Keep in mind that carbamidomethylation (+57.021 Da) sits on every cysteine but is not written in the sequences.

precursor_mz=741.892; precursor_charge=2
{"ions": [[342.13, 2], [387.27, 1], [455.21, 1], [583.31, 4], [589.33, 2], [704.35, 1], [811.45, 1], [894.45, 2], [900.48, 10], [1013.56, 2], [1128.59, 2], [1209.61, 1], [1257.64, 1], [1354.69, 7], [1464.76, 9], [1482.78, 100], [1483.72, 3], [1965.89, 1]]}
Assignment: KPEDLPVDSDLVR - very strong
Molecular formula: C64H107N17O23; Monoisotopic mass: 1481.7726 Da; Bonds covered: 9 of 12; Residues whose order the peaks leave open: P6-V7, S9-D10, V12-R13
Assigned peaks:
342.13  internal PED
387.27  y3
455.21  internal PEDL
583.31  b5
589.33  y5
704.35  y6
894.45  b8
900.48  y8
1013.56  y9
1128.59  y10
1209.61  b11
1257.64  y11
1354.69  y12
1482.78  parent

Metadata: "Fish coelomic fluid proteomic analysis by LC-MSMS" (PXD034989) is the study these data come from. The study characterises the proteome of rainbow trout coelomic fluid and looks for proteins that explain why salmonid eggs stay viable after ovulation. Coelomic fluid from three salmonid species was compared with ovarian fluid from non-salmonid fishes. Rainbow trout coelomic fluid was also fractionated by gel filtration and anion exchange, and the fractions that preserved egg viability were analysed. Cleaved with trypsin. The instrument was timsTOF Pro.